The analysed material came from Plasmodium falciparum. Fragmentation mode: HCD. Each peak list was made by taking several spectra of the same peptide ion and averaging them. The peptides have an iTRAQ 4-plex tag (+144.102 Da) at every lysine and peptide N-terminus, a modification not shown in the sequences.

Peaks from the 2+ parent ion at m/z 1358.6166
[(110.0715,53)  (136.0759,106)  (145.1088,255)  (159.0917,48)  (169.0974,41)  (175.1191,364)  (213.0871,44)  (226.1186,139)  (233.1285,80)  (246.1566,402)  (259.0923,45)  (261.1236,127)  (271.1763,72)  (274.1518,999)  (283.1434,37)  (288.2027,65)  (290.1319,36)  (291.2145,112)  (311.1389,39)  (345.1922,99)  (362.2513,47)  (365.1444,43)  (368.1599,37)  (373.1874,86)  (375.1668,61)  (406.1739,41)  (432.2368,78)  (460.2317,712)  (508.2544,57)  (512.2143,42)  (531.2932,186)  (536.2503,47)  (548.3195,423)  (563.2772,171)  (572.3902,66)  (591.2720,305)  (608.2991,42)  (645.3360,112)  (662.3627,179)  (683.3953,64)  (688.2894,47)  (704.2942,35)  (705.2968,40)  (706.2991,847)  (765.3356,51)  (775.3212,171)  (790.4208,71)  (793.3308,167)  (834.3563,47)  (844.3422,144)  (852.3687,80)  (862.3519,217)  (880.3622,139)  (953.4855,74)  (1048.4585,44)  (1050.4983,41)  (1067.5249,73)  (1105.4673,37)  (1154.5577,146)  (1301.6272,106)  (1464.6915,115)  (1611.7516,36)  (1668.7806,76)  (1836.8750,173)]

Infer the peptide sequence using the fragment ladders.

Charge 2+ and m/z 1358.6166 put the neutral mass of the precursor at 2715.219 Da.

y series, read from the C-terminus, starting from water plus a proton (19.018):
y1 175.1191: +156.1013 = R
y2 288.2027: +113.0836 = L/I
y4 548.3195: +260.1168 = a gap that may be L/I + M(+15.99), or P + Y (this step gives no order)
y5 662.3627: +114.0432 = N
y6 790.4208: +128.0581 = Q
y7 953.4855: +163.0647 = Y
y8 1067.5249: +114.0394 = N
y9 1154.5577: +87.0328 = S
y10 1301.6272: +147.0695 = F
y11 1464.6915: +163.0643 = Y
y12 1611.7516: +147.0601 = F
y13 1668.7806: +57.0290 = G
y15 1836.8750: +168.0944 = a gap that may be A + P (this step gives no order)
From the final y ion to the full peptide (MH+): 879.35 = an unresolved gap

b series, N-terminal end first, starting from the mass of a proton (1.007):
b1 274.1518: +273.1445 = E with the terminal +144.10
b2 460.2317: +186.0799 = W
b3 591.2720: +131.0403 = M
b4 706.2991: +115.0271 = D
b5 793.3308: +87.0317 = S
b6 880.3622: +87.0314 = S
b8 1048.4585: +168.0963 = a gap that may be A + P (this step gives no order)
b9 1105.4673: +57.0088 = G

Result: EWMDSS<gap 168.0963>GFYFSNYQN<gap 260.1168>LR, incomplete where a mass is shown. L is written for L/I.

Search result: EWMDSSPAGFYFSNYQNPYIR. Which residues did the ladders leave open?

Gap 168.0963 -> PA (168.090)
Gap 260.1168 -> PY (260.116)
Calculated mass 2715.219 Da; observed 2715.219 Da.

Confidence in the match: 99%
Peak annotations:
ion	m/z
imm Y	136.0759
intact tag	145.1088
imm W	159.0917
PA internal	169.0974
y1	175.1191
PAG internal	226.1186
PY-CO internal	233.1285
a1	246.1566
PY internal	261.1236
y2-NH3	271.1763
b1	274.1518
FY-CO internal	283.1434
y2	288.2027
FY internal	311.1389
SNY internal	365.1444
GFY internal	368.1599
PAGF internal	373.1874
NPY internal	375.1668
NYQ internal	406.1739
a2	432.2368
b2	460.2317
YFSN internal	512.2143
y4-NH3	531.2932
PAGFY internal	536.2503
y4	548.3195
a3	563.2772
b3	591.2720
y5-NH3	645.3360
y5	662.3627
b4-H2O	688.2894
b4	706.2991
a5	765.3356
b5-H2O	775.3212
y6	790.4208
b5	793.3308
a6	852.3687
b6-H2O	862.3519
b6	880.3622
y7	953.4855
b8	1048.4585
y8-NH3	1050.4983
y8	1067.5249
b9	1105.4673
y9	1154.5577
y10	1301.6272
y11	1464.6915
y12	1611.7516
y13	1668.7806
y15	1836.8750